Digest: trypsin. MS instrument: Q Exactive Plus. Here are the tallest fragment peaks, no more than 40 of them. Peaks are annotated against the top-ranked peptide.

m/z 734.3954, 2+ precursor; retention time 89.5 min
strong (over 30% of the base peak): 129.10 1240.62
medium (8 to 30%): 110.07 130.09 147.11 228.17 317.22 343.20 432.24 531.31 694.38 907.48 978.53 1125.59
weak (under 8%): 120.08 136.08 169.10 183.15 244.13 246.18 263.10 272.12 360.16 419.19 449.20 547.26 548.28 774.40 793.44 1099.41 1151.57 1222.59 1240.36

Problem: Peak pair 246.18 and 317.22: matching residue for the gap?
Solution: The separation is 71.04, consistent with alanine (A) at residue mass 71.04.

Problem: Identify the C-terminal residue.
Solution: That is lysine (K).

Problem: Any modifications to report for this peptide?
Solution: Nope.

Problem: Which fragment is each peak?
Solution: y1 147.11, y2 246.18, y3 317.22, y4 432.24, y5 531.31, y6 694.38, y7 793.44, y8 907.48, y9 978.53, y10 1125.59, y11 1240.62, b2 228.17, b3 343.20, b7 774.40, b10 1151.57, y1-H2O 129.10, y1-NH3 130.09, internal KD 244.13, internal DF 263.10, internal YVDA 449.20, immonium F 120.08, immonium Y 136.08

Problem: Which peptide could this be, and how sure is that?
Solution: VKDFANVYVDAVK
Certainty: almost certain
Runners-up: none found